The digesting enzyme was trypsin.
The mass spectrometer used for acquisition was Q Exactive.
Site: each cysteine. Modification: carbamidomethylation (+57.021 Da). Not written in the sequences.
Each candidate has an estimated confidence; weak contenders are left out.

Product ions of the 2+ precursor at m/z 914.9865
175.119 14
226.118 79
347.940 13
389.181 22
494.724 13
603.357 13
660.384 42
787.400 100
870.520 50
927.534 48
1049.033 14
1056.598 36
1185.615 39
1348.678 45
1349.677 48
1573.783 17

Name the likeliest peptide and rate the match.
VGVPQYEEGPIGPALFR (99%)

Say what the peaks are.
y(1) (175.119) | PQ internal (226.118) | PQY internal (389.181) | y(5) (603.357) | y(6) (660.384) | y(14)++ (787.400) | y(8) (870.520) | y(9) (927.534) | y(10) (1056.598) | y(11) (1185.615) | y(12) (1348.678) | y(12) isotope (1349.677) | y(14) (1573.783)

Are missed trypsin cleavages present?
Count: 0.

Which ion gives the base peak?
m/z 787.400, ion y(14)++, the last 14 residues (PQYEEGPIGPALFR), charge 2+.

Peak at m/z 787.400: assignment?
m/z 787.400: y(14)++, the last 14 residues (PQYEEGPIGPALFR), charge 2+.